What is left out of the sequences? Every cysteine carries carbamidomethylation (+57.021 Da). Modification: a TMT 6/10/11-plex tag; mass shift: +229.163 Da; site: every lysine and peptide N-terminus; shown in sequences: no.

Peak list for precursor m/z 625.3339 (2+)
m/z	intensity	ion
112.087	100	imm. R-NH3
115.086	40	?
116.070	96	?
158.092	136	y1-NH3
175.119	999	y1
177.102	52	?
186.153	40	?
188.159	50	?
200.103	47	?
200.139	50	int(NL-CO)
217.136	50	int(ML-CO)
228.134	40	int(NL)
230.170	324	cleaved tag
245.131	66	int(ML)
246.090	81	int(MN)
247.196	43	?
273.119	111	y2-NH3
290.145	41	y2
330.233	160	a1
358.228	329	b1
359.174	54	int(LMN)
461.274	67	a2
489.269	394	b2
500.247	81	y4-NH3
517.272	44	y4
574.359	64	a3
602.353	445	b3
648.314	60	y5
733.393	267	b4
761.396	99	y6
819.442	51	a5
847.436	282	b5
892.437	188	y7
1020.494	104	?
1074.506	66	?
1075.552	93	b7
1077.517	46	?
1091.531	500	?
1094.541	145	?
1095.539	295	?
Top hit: QMLMNLDR 99%
Modified residues: only the fixed ones; Formula: C49[13C]4H93N14[15N]O15S2; Theoretical neutral mass: 1248.6522 Da; Precursor error: +0.9 ppm; Bond coverage: 7 of 7; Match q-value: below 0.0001; Species: Drosophila melanogaster; Residues the ladder does not order: none

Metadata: The biological material was derived from Drosophila melanogaster. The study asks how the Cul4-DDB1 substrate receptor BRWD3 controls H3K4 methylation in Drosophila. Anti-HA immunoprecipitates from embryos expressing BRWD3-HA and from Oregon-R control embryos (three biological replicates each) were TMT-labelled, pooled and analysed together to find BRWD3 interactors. Enzymatic digestion was performed using trypsin. Fragmentation was carried out by HCD, with Orbitrap Fusion as the instrument.